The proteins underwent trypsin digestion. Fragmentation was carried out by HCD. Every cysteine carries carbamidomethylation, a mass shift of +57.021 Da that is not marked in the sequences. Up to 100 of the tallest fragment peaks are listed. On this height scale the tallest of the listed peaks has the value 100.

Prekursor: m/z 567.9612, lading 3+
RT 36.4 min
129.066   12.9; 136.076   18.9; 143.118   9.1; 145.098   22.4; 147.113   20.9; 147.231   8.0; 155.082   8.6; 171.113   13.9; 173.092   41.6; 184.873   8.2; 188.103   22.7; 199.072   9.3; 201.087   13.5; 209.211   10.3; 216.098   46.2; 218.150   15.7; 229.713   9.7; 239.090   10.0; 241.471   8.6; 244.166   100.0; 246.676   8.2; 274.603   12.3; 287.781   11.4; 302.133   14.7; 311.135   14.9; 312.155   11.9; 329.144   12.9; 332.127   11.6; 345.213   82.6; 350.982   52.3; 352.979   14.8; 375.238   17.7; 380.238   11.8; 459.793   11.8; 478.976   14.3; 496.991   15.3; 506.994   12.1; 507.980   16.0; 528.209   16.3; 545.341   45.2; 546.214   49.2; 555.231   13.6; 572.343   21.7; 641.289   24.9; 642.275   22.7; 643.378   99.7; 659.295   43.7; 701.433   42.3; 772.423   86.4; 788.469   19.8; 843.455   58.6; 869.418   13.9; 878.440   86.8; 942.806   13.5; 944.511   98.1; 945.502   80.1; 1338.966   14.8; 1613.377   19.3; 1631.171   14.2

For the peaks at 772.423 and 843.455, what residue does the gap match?
With a residue mass of 71.037, alanine (A) matches the gap of 71.032.

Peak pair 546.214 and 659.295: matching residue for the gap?
A residue mass of 113.084, that of leucine or isoleucine (L/I), matches the observed gap of 113.081.

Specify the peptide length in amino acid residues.
The peptide is 16 residues long.

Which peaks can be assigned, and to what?
m/z 145.098: internal TA-CO
m/z 147.113: y1
m/z 155.082: internal TA-H2O
m/z 173.092: internal TA
m/z 188.103: a2
m/z 199.072: b2-NH3
m/z 201.087: internal AE
m/z 216.098: b2
m/z 244.166: y2
m/z 302.133: internal TAE
m/z 311.135: internal EAQ-H2O
m/z 329.144: internal EAQ
m/z 345.213: y3
m/z 528.209: b5-H2O
m/z 546.214: b5
m/z 572.343: y5
m/z 641.289: b6-H2O
m/z 642.275: b6-NH3
m/z 643.378: y6
m/z 659.295: b6
m/z 772.423: y7
m/z 843.455: y8
m/z 944.511: y9

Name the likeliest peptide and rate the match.
NTTNDLVTAEAQVTPK
Match confidence: almost certain, 99%

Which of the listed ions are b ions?
b2, b5 and b6.

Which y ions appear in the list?
y1, y2, y3, y5, y6, y7, y8 and y9.

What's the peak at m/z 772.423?
The ion at m/z 772.423 is y7, corresponding to the last 7 residues (EAQVTPK), charge 1+.

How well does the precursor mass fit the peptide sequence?
The calculated m/z equals 567.9600; accordingly, the error equals +2.2 ppm.